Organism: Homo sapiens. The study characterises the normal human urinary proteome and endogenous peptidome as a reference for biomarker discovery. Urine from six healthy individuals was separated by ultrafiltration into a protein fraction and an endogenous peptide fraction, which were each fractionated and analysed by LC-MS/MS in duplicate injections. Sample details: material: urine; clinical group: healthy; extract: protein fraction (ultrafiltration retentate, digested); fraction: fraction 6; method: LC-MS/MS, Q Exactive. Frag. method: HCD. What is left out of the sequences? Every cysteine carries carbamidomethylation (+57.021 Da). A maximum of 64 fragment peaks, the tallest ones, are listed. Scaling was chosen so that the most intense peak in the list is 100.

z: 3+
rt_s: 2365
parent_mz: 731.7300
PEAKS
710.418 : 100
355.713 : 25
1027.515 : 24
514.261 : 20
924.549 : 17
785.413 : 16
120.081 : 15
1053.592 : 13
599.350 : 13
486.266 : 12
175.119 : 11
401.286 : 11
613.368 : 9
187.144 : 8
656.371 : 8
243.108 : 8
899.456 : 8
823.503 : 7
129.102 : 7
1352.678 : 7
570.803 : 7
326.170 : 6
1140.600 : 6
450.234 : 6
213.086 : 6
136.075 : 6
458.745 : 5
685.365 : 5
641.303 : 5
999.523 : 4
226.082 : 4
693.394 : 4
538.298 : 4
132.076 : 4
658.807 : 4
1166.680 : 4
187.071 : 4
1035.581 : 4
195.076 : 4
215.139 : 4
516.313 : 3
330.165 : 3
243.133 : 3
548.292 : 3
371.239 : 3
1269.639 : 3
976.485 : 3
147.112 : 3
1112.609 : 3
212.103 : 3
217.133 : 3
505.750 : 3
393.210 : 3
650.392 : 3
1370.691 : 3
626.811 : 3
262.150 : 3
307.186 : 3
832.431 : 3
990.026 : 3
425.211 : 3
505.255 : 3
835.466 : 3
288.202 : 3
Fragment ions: 175.119: y(1) +R, 288.202: y(2) +L, 401.286: y(3) +L, 516.313: y(4) +D, 613.368: y(5) +P, 307.186: y(5)++, 710.418: y(6) +P, 355.713: y(6)++, 823.503: y(7) +L, 924.549: y(8) +T, 1053.592: y(9) +E, 1166.680: y(10) +L, 371.239: b(3) +RTL, 486.266: b(4) +D, 599.350: b(5) +L, 656.371: b(6) +G, 785.413: b(7) +E, 393.210: b(7)++, 899.456: b(8) +N, 450.234: b(8)++, 1027.515: b(9) +Q, 514.261: b(9)++, 1140.600: b(10) +L, 570.803: b(10)++, 1269.639: b(11) +E, 1370.691: b(12) +T, 693.394: y(6)-NH3, 1035.581: y(9)-H2O, 505.255: b(9)-H2O++, 505.750: b(9)-NH3++, 626.811: b(11)-NH3++, 1352.678: b(12)-H2O, 999.523: a(9), 1112.609: a(10), 187.071: int. GE, 187.144: int. TL-CO, 213.086: int. PD, 215.139: int. TL, 243.108: int. NQ, 243.133: int. LE, 326.170: int. PDL, 330.165: int. TLD
Peptide: RTLDLGENQLETLPPDLLR
Match confidence: fairly confident
Modifications: none
Molecular formula: C95H161N27O32
Theoretical neutral mass: 2192.1801 Da
Mass error: -5.4 ppm
Explained intensity: 81%
Cleavages seen: 16 of 18
Source protein: Leucine-rich alpha-2-glycoprotein (LRG1, P02750)
Precursor neutral mass: 2192.168 Da
Order taken from the database: R1-L3